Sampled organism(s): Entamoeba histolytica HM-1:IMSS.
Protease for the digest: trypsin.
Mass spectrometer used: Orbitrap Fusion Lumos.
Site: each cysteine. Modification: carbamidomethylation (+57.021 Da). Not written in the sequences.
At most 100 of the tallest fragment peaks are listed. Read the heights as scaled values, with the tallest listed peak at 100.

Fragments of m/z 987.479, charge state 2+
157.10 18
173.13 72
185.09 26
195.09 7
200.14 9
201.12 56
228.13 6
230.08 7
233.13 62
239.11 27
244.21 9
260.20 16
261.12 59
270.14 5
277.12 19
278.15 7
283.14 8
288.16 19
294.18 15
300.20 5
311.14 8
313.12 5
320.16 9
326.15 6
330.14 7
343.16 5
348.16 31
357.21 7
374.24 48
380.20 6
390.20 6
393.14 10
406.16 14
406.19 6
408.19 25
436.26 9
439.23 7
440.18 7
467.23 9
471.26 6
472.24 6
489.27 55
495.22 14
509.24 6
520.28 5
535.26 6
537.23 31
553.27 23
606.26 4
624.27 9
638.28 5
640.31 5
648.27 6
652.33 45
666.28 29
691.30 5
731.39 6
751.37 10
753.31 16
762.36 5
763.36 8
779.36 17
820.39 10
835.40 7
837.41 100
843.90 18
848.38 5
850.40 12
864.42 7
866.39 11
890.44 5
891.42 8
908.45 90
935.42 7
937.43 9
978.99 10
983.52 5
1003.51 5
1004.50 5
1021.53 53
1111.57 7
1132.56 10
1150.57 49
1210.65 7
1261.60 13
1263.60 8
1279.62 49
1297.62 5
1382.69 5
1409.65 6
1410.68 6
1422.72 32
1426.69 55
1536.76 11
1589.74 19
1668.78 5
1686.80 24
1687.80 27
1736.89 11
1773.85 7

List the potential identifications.
#1 SISPYFEELAGQYN(+0.98)NIK	0.98

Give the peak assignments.
157.10 -> SP-CO internal, 173.13 -> a2+, 185.09 -> SP internal, 200.14 -> NI-CO internal, 201.12 -> b2+, 228.13 -> NI internal, 230.08 -> N(+0.98)N internal, 233.13 -> PY-CO internal, 260.20 -> y2+, 261.12 -> PY internal, 270.14 -> b3-H2O+, 277.12 -> FE internal, 283.14 -> YF-CO internal, 288.16 -> b3+, 311.14 -> YF internal, 330.14 -> SPY-H2O internal, 343.16 -> N(+0.98)NI internal, 348.16 -> SPY internal, 357.21 -> y3-NH3+, 374.24 -> y3+, 393.14 -> YN(+0.98)N internal, 406.16 -> FEE internal, 408.19 -> PYF internal, 440.18 -> YFE internal, 471.26 -> y4-H2O+, 472.24 -> y4-NH3+, 489.27 -> y4+, 495.22 -> SPYF internal, 537.23 -> PYFE internal, 640.31 -> y11++, 652.33 -> y5+, 666.28 -> PYFEE internal, 763.36 -> y6-NH3+, 779.36 -> PYFEEL internal, 820.39 -> y7-NH3+, 837.41 -> y7+, 843.90 -> y14++, 891.42 -> y8-NH3+, 908.45 -> y8+, 935.42 -> b8-H2O+, 1004.50 -> y9-NH3+, 1021.53 -> y9+, 1132.56 -> y10-H2O+, 1150.57 -> y10+, 1261.60 -> y11-H2O+, 1279.62 -> y11+, 1409.65 -> y12-NH3+, 1426.69 -> y12+, 1589.74 -> y13+, 1668.78 -> y14-H2O+, 1686.80 -> y14+, 1687.80 -> y14+ isotope

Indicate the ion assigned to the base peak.
m/z 837.41 is due to y7+, that is, the last 7 residues (GQYNNIK), charge 1+.